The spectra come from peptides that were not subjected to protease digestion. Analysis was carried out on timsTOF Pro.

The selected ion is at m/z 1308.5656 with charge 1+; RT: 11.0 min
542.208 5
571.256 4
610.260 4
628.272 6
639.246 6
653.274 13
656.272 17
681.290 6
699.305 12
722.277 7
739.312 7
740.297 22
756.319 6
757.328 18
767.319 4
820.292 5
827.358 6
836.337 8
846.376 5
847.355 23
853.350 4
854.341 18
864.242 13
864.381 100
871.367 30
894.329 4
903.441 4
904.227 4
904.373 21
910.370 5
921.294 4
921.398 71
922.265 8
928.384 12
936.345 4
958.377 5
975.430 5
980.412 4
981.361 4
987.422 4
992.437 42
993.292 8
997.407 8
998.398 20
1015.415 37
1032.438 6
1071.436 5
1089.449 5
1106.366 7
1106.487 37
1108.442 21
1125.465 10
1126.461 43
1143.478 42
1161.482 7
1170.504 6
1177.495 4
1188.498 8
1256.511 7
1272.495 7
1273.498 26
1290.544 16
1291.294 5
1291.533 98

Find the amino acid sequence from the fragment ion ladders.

A precursor at m/z 1308.5656 with charge 1+ means a neutral mass of 1307.558 Da.

With water plus a proton (19.018) as the starting point, the y ladder from the C-terminus reads:
y? 653.274: +634.256 = a stretch of undetermined residues
y? 767.319: +114.045 = N
y? 864.381: +97.062 = P
y? 921.398: +57.017 = G
y? 992.437: +71.039 = A
y? 1106.487: +114.050 = N
Beyond the last y ion, up to the whole peptide (MH+): 202.08 = possibly A + M, or C + V, or D + S, or T + T (order not shown)

b series, read from the N-terminus, starting from a proton (1.007):
b? 656.272: +655.265 = a stretch of undetermined residues
b? 757.328: +101.056 = T
b? 871.367: +114.039 = N
b? 928.384: +57.017 = G
b? 1015.415: +87.031 = S
b? 1143.478: +128.063 = Q
End of the b ladder to MH+ - H2O: 147.08 = F

Reading, N- to C-terminus: (202.08 Da)NAGPNTNGSQF (unresolved stretches are given as masses).

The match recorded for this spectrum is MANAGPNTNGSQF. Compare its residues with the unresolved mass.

- MA: calculated 202.078, observed 202.08
Peptide mass: 1307.556 Da (calculated).

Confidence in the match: almost certain, 99%
Peak identities:
864.381 → y8
1291.533 → precursor-NH3
921.398 → y9
1126.461 → b12-NH3
992.437 → y10
1143.478 → b12
1106.487 → y11
1015.415 → b11
871.367 → b9
847.355 → y8-NH3
740.297 → b8-NH3
904.373 → y9-NH3
998.398 → b11-NH3
757.328 → b8
854.341 → b9-NH3
656.272 → b7
1290.544 → precursor-H2O
653.274 → y6
928.384 → b10
1125.465 → b12-H2O
997.407 → b11-H2O
739.312 → b8-H2O
639.246 → b7-NH3
1089.449 → y11-NH3
846.376 → y8-H2O
910.370 → b10-H2O
975.430 → y10-NH3
987.422 → a11
853.350 → b9-H2O
1177.495 → y12
767.319 → y7